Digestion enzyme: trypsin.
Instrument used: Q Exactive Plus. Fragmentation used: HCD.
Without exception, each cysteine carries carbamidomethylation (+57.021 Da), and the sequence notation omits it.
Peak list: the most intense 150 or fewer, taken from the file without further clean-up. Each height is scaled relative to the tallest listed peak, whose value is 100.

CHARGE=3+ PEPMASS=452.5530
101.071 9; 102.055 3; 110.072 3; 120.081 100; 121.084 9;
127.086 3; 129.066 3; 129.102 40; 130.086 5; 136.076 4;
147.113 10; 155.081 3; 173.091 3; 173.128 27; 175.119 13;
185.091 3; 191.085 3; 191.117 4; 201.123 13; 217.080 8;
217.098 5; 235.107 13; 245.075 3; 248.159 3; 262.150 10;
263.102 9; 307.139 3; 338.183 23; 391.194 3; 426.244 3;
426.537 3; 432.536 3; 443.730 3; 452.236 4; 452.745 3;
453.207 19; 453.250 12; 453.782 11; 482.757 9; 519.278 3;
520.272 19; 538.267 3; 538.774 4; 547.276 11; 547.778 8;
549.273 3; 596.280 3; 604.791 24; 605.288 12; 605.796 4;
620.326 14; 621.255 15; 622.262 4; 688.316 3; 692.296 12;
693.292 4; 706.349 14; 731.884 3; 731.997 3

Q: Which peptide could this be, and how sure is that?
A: FDESEKTKESR
P(correct): 99%
Could also be: none in contention

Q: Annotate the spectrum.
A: 102.055 immonium E | 120.081 immonium F | 121.084 immonium F iso1 | 175.119 y1 | 217.080 int ES | 235.107 a2 | 245.075 int DE | 262.150 y2 | 263.102 b2 | 391.194 y3 | 482.757 y8^2 | 538.267 y9-H2O^2 | 547.276 y9^2 | 547.778 y9^2 iso1 | 596.280 y10-NH3^2 | 604.791 y10^2 | 605.288 y10^2 iso1

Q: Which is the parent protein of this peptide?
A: Endoplasmin (HSP90B1, P14625), residues 598 to 608.

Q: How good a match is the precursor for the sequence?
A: Compared with the calculated m/z (452.5528), the error amounts to +0.5 ppm.

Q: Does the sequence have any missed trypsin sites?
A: 2 altogether: after K6 and K8.